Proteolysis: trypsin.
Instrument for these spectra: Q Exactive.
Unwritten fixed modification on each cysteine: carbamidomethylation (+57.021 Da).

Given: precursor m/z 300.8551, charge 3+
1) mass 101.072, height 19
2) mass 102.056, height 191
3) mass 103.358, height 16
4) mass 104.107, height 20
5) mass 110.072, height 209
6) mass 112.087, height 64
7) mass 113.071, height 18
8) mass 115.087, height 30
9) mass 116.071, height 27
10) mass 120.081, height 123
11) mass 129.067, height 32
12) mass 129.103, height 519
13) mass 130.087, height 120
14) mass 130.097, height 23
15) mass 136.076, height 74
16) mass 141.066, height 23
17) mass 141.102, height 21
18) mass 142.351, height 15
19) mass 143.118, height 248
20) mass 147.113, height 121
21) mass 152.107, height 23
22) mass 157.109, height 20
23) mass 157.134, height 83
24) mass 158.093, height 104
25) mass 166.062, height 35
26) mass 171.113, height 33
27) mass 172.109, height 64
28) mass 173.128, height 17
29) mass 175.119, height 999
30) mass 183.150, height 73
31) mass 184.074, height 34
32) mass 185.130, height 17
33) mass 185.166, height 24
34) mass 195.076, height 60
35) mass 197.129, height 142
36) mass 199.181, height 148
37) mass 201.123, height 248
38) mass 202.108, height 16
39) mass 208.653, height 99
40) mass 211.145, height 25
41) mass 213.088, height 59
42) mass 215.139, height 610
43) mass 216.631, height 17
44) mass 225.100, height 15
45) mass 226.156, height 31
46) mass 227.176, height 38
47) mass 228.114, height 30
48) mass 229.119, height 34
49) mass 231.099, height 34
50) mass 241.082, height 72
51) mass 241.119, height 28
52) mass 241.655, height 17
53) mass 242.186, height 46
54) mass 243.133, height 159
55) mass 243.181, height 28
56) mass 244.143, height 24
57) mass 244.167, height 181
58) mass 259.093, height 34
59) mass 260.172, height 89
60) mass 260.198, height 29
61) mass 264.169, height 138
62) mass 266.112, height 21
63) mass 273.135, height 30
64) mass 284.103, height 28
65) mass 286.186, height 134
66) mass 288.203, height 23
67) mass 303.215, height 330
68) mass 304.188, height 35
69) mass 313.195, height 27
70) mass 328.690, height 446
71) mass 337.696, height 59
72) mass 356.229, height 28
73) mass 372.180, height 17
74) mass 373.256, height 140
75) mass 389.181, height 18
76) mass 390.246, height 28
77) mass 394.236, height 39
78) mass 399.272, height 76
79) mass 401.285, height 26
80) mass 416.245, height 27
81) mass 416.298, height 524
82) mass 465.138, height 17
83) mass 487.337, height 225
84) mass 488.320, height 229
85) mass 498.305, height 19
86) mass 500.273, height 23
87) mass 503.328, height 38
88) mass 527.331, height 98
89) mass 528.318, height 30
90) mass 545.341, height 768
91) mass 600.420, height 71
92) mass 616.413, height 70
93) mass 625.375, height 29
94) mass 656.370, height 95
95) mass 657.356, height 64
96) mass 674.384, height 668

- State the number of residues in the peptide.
  7 residues.

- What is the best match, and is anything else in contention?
  LLEELKR (confidence 0.90); ILEELKR (confidence 0.10)
Mass alone cannot separate the I and L versions.

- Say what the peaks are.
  [(175.119, "y1 +R"), (303.215, "y2 +K"), (416.298, "y3 +L"), (208.653, "y3^2+"), (545.341, "y4 +E"), (674.384, "y5 +E"), (337.696, "y5^2+"), (394.236, "y6^2+ +L"), (227.176, "b2 +LL"), (157.109, "y1-H2O"), (158.093, "y1-NH3"), (286.186, "y2-NH3"), (399.272, "y3-NH3"), (527.331, "y4-H2O"), (528.318, "y4-NH3"), (264.169, "y4-H2O^2+"), (656.370, "y5-H2O"), (657.356, "y5-NH3"), (328.690, "y5-H2O^2+"), (199.181, "a2"), (215.139, "int LE-CO"), (231.099, "int EE-CO"), (241.082, "int EE-H2O"), (242.186, "int LK"), (243.133, "int LE"), (259.093, "int EE"), (372.180, "int LEE"), (500.273, "int EELK"), (102.056, "immonium E"), (112.087, "immonium R-NH3")]

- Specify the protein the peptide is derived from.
  Transcription elongation factor (NCU02563, Q7SHQ2), residues 28 to 34 (other genes whose proteins hold it: 1).